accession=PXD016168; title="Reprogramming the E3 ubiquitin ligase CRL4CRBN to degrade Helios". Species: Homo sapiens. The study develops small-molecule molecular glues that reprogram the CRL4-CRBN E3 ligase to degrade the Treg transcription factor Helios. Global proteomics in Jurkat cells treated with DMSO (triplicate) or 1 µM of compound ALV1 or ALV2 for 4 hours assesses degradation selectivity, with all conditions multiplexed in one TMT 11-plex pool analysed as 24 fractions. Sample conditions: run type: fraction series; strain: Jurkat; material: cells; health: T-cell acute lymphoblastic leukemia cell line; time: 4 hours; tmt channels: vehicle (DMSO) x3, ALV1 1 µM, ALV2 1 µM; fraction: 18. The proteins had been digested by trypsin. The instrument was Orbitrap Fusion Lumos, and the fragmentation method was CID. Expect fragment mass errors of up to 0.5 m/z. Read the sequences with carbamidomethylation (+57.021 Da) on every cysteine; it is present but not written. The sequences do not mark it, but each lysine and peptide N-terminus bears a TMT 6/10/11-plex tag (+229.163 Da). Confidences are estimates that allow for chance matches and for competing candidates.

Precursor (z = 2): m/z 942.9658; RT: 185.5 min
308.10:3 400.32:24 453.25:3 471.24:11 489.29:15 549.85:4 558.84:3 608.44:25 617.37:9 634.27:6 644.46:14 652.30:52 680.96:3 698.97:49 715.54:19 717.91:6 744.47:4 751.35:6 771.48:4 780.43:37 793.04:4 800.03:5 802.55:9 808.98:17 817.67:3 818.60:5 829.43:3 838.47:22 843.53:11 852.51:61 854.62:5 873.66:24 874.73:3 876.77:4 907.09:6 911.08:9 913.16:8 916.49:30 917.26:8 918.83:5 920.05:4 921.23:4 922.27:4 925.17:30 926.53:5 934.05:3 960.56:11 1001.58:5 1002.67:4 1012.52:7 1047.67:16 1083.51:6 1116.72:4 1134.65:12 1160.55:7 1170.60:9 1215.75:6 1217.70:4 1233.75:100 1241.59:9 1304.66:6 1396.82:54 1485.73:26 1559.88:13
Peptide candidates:
- GIPFASASSSVYYGSY 99%
Modified residues: only the fixed ones | Precursor error: +1.4 ppm | Matched intensity: 55% | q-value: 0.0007 | Protein match: NF-kappa-B-activating protein (NKAP, Q8N5F7) | Protein positions: 89-104 | Neutral mass: 1883.917 Da | Order taken from the database: G1-I2, P3-F4, G14-Y16
Assignments: 489.29 = y4; 652.30 = y5; 751.35 = y6; 838.47 = y7; 1012.52 = y9; 1083.51 = y10; 1170.60 = y11; 1241.59 = y12; 1485.73 = y14; 400.32 = b2; 644.46 = b4; 715.54 = b5; 802.55 = b6; 873.66 = b7; 960.56 = b8; 1047.67 = b9; 1134.65 = b10; 1233.75 = b11; 1396.82 = b12; 1559.88 = b13; 308.10 = y3-H2O; 471.24 = y4-H2O; 634.27 = y5-H2O; 1116.72 = b10-H2O; 1215.75 = b11-H2O; 934.05 = p-H2O²⁺; 874.73 = b7 iso1